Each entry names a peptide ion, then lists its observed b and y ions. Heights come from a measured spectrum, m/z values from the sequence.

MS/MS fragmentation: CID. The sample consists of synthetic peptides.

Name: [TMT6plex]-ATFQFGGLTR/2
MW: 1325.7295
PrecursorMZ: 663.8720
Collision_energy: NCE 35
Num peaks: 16
276.167 6 y2
301.207 44 b1
389.251 1 y3
402.255 32 b2
446.272 7 y4
503.294 31 y5
549.323 38 b3
677.382 82 b4
778.421 33 y7
824.450 40 b5
881.472 39 b6
925.489 51 y8
938.493 81 b7
1026.537 100 y9
1051.577 54 b8
1152.625 46 b9

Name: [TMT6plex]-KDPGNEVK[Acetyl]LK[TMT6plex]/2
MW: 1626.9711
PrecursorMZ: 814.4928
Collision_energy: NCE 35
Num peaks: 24
358.265 2 b1
371.208 1 b5 2+
376.276 17 y1
473.292 87 b2
489.360 6 y2
501.313 2 y6 2+
529.824 2 y7 2+
570.345 4 b3
578.350 2 y8 2+
626.859 7 b9 2+
627.366 2 b4
635.864 4 y9 2+
659.465 9 y3
741.409 7 b5
758.534 7 y4
870.452 3 b6
887.576 5 y5
969.520 4 b7
1001.619 2 y6
1058.641 3 y7
1139.626 4 b8
1155.693 100 y8
1252.710 10 b9
1270.720 2 y9

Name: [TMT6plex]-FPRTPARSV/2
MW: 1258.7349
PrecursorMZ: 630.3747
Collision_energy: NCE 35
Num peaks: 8
377.239 26 b1
442.259 16 y8 2+
450.269 3 b6 2+
528.319 100 b7 2+
529.309 19 y5
571.835 81 b8 2+
883.511 13 y8
899.530 6 b6

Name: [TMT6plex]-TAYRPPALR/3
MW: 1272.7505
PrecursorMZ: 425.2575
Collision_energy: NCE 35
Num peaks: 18
175.119 16 y1
228.650 3 y4 2+
277.176 18 y5 2+
288.203 3 y2
331.218 4 b1
355.227 2 y6 2+
359.240 4 y3
361.213 100 b4 2+
402.255 18 b2
436.759 2 y7 2+
456.293 18 y4
458.266 2 b6 2+
472.277 5 y8 2+
493.785 35 b7 2+
550.327 53 b8 2+
553.346 73 y5
565.318 18 b3
721.419 2 b4

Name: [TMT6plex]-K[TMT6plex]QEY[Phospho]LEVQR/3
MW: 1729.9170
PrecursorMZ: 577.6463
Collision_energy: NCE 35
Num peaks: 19
175.119 7 y1
294.218 13 b1 2+
303.178 8 y2
358.247 15 b2 2+
402.246 21 y3
422.768 26 b3 2+
508.726 2 y7 2+
531.289 6 y4
544.283 9 b4 2+
572.755 1 y8 2+
587.428 8 b1
600.825 17 b5 2+
644.373 6 y5
665.346 100 b6 2+
715.487 46 b2
778.910 49 b8 2+
844.529 1 b3
887.402 7 y6
1016.445 3 y7

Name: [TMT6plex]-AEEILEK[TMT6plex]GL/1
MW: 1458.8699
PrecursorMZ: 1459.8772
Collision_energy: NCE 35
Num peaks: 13
430.250 3 b2
546.381 15 y3
559.292 17 b3
672.377 19 b4
675.424 11 y4
785.461 20 b5
788.508 14 y5
901.592 11 y6
914.503 37 b6
1030.635 12 y7
1159.677 11 y8
1271.761 100 b7
1328.783 40 b8

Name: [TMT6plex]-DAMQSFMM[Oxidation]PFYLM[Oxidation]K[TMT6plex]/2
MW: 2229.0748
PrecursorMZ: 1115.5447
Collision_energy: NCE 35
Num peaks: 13
345.197 29 b1
376.276 14 y1
523.311 14 y2
547.275 29 b3
675.333 29 b4
762.365 14 b5
799.459 14 y4
909.434 57 b6
1040.474 71 b7
1043.580 100 y6
1187.510 57 b8
1190.615 29 y7
1321.656 14 y8

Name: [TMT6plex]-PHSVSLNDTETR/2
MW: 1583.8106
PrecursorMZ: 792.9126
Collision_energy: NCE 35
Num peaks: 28
276.167 37 y2
327.223 2 b1
405.209 2 y3
464.282 17 b2
482.774 2 b7 2+
506.257 80 y4
540.288 6 b8 2+
551.314 23 b3
561.275 2 y10 2+
590.812 5 b9 2+
621.284 7 y5
629.805 1 y11 2+
650.382 21 b4
655.333 4 b10 2+
705.857 7 b11 2+
735.327 18 y6
737.414 9 b5
848.411 10 y7
850.498 9 b6
935.443 36 y8
964.541 11 b7
1034.511 20 y9
1079.568 100 b8
1121.543 31 y10
1180.616 3 b9
1258.602 15 y11
1309.659 35 b10
1410.706 7 b11

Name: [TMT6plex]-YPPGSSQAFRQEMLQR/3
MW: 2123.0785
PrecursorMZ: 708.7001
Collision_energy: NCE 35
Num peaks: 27
393.234 16 b1
416.262 2 y3
490.286 2 b2
547.302 9 y4
554.290 1 y8 2+
587.339 1 b3
589.809 1 y9 2+
644.361 8 b4
653.838 2 y10 2+
660.849 5 b10 2+
676.345 22 y5
697.354 2 y11 2+
724.878 2 b11 2+
731.393 3 b5
740.870 2 y12 2+
769.381 6 y13 2+
789.399 16 b12 2+
804.403 5 y6
818.425 11 b6
854.919 11 b13 2+
866.433 100 y15 2+
911.461 8 b14 2+
946.483 2 b7
960.504 2 y7
975.491 15 b15 2+
1017.520 2 b8
1164.589 1 b9

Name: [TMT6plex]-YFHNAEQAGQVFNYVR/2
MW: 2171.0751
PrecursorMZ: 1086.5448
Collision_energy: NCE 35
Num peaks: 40
393.234 23 b1
437.251 3 y3
491.759 2 y8 2+
540.302 30 b2
551.294 9 y4
595.793 6 b8 2+
624.304 3 b9 2+
677.361 33 b3
688.333 17 b10 2+
698.362 23 y5
737.867 13 b11 2+
748.368 2 y13 2+
791.404 39 b4
797.430 19 y6
811.402 3 b12 2+
816.898 4 y14 2+
862.441 27 b5
868.423 11 b13 2+
890.432 9 y15 2+
925.489 9 y7
949.955 17 b14 2+
982.510 41 y8
991.484 47 b6
999.489 8 b15 2+
1053.548 100 y9
1119.542 25 b7
1181.606 46 y10
1190.579 23 b8
1247.601 10 b9
1310.649 30 y11
1375.659 18 b10
1381.686 39 y12
1474.728 14 b11
1495.729 55 y13
1621.796 7 b12
1632.788 43 y14
1735.839 5 b13
1779.856 23 y15
1898.902 3 b14
1997.971 10 b15

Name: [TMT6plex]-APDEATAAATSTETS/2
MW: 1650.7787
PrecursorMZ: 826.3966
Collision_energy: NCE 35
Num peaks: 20
301.207 10 b1
437.188 5 y4
513.287 8 b3
524.220 15 y5
625.268 48 y6
642.330 10 b4
696.305 48 y7
713.367 17 b5
767.342 43 y8
814.414 8 b6
885.452 70 b7
939.427 10 y10
956.489 95 b8
1010.464 5 y11
1027.526 100 b9
1128.573 60 b10
1215.605 25 b11
1316.653 15 b12
1351.586 17 y14
1445.696 8 b13